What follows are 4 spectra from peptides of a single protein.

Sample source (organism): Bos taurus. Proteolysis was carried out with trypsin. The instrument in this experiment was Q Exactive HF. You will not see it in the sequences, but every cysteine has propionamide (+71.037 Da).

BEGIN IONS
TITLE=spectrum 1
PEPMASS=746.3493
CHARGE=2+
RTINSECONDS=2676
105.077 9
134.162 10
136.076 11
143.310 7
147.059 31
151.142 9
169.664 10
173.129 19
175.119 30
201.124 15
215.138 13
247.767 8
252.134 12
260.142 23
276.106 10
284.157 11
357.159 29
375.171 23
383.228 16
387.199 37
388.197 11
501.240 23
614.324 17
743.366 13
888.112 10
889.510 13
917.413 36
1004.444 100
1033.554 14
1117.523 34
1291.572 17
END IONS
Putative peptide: VTCLSCELNPDR
Confidence in the match: 99%
Annotated peaks: 1004.444 y8 | 387.199 y3 | 917.413 y7 | 1117.523 y9 | 175.119 y1 | 357.159 b3-H2O | 501.240 y4 | 375.171 b3 | 173.129 a2 | 614.324 y5 | 1291.572 y10 | 201.124 b2 | 743.366 y6

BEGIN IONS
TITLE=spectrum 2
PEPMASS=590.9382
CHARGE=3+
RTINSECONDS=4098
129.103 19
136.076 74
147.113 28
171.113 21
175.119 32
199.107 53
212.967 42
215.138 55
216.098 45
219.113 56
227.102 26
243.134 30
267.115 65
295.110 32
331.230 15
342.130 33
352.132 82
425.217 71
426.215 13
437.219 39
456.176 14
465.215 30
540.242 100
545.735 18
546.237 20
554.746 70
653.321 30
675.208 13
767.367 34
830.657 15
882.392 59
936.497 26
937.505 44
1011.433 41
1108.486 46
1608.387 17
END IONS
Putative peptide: YMGLPTPEDNLDSYR
Confidence in the match: 99%
Annotated peaks: 540.242 y4 | 352.132 b3 | 136.076 Y immonium | 425.217 y3 | 554.746 y9++ | 267.115 a2 | 882.392 y7 | 199.107 int. PT | 1108.486 y9 | 1011.433 y8 | 437.219 a4 | 767.367 y6 | 342.130 int. PED | 175.119 y1 | 295.110 b2 | 465.215 b4 | 653.321 y5 | 227.102 int. PE | 171.113 int. GL | 546.237 y9-NH3++ | 545.735 y9-H2O++

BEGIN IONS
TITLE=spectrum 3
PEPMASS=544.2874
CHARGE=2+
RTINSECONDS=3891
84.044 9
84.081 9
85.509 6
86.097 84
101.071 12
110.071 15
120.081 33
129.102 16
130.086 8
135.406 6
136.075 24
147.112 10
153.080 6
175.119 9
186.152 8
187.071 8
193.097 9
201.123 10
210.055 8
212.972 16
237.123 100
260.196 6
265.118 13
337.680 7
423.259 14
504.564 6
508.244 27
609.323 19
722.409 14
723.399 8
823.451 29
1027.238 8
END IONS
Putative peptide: TYTLADYLK
Confidence in the match: 99%
Annotated peaks: 237.123 a2 | 86.097 L/I immonium | 823.451 y7 | 136.075 Y immonium | 609.323 y5 | 129.102 y1-H2O | 423.259 y3 | 722.409 y6 | 265.118 b2 | 147.112 y1 | 84.081 K-NH3 immonium | 187.071 int. AD | 130.086 y1-NH3 | 260.196 y2

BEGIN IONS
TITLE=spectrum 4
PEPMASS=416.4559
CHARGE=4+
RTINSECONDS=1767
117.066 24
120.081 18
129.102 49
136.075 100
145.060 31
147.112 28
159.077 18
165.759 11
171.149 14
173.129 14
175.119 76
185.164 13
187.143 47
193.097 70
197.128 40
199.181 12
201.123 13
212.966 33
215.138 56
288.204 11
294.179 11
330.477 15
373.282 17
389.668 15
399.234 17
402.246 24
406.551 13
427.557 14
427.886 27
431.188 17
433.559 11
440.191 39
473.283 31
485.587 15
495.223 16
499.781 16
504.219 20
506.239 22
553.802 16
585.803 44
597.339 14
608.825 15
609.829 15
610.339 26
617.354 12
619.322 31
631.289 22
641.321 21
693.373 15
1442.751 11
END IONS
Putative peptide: GSGYQGDKIM[+15.9949]HAINR
Confidence in the match: 98%
Annotated peaks: 136.075 Y immonium | 175.119 y1 | 585.803 y10++ | 145.060 b2 | 473.283 y4 | 610.339 y5 | 117.066 a2 | 402.246 y3 | 631.289 b12++ | 641.321 y11-NH3++ | 499.781 y8++ | 553.802 y10-CH4SO++ | 433.559 y11+++

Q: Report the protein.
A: Dipeptidyl peptidase 4 (DPP4, P81425).

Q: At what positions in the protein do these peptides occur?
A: TYTLADYLK (41-49), VTCLSCELNPDR (441-452), GSGYQGDKIMHAINR (581-595), YMGLPTPEDNLDSYR (669-683).

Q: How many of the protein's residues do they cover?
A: Out of 765 residues, 51; that is 7%.